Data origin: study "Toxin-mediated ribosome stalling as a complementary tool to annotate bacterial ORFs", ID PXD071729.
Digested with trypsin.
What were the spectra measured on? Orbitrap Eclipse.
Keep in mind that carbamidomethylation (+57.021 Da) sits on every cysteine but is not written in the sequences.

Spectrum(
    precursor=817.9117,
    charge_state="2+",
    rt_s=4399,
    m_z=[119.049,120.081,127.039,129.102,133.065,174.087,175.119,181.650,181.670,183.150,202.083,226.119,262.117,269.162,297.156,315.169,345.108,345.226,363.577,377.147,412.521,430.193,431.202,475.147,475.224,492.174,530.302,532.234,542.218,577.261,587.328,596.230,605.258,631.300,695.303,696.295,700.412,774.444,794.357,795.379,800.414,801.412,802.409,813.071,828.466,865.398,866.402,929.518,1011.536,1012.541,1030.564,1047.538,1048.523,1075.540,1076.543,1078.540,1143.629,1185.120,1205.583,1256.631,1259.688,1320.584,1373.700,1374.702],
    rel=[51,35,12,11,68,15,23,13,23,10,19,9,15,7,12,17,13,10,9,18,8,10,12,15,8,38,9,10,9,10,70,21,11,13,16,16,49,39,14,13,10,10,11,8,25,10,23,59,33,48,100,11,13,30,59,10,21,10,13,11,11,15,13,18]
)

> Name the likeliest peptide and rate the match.
FNDDITTQIGGQVAR (near certain, 99%)

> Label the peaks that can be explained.
120.081 (imm(F)), 175.119 (y1), 262.117 (b2), 345.108 (internal NDD), 345.226 (y3), 377.147 (b3), 475.147 (b4-17), 492.174 (b4), 530.302 (y5), 577.261 (a5), 587.328 (y6), 605.258 (b5), 700.412 (y7), 828.466 (y8), 929.518 (y9), 1030.564 (y10), 1373.700 (y13), 1374.702 (y13 isotope)
Apparently also in the isolation window: NSLDEPIAVVGM[Oxidation]GCR, charge 2, m/z 817.39; its peaks: 202.083 (b2), 315.169 (b3), 430.193 (b4), 596.230 (y5), 865.398 (y8), 1075.540 (y10)